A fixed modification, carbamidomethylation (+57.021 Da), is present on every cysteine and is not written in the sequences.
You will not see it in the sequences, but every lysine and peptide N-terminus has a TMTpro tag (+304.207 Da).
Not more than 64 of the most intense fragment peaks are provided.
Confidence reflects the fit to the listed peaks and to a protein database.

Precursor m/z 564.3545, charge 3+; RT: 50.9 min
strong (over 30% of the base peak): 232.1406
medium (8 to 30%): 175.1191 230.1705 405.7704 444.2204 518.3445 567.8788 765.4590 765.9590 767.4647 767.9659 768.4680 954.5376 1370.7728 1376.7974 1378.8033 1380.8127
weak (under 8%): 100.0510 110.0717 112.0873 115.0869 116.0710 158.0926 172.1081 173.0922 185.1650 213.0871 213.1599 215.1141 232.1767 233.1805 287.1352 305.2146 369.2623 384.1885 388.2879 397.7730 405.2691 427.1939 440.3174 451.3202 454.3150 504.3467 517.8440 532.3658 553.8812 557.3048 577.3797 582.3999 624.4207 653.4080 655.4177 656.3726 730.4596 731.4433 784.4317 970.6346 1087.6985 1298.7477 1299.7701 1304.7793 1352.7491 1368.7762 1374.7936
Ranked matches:
1. KGIQVLPDGR (firm, 99%)
Mods: only the fixed ones | Molecular formula: C63[13C]14H133N17[15N]4O20 | Theoretical neutral mass: 1690.0387 Da | Error: +1.8 ppm | Backbone bonds with an ion: 8 of 9 | Protein match: CCR4-NOT transcription complex subunit 2 (CNOT2, Q9NZN8) | Location: 333-342
Matched peaks: 112.0873 (imm R-NH3); 158.0926 (y1-NH3); 175.1191 (y1); 185.1650 (internal VL-CO); 213.0871 (internal PD); 213.1599 (internal VL); 215.1141 (y2-NH3); 232.1406 (y2); 305.2146 (whole tag); 369.2623 (b1^2); 397.7730 (b2^2); 427.1939 (y4-NH3); 444.2204 (y4); 454.3150 (b3^2); 518.3445 (b4^2); 557.3048 (y5); 567.8788 (b5^2); 624.4207 (b6^2); 656.3726 (y6); 730.4596 (b8^2); 784.4317 (y7); 954.5376 (y9)

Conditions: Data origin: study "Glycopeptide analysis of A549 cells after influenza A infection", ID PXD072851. Host proteins cross-linked to influenza A haemagglutinin were knocked down by siRNA in A549 cells, and the effect on the host proteome and on haemagglutinin glycosylation after infection was measured. Full proteome and glycopeptide-enriched samples were TMT-labelled, pooled and pre-fractionated before LC-MS/MS; these runs are full-proteome fractions of one TMT set. Experimental condition: organism: Homo sapiens; influenza A virus; strain: A549; material: cells; fraction: F13. The digestion used trypsin. Fragmentation used: HCD.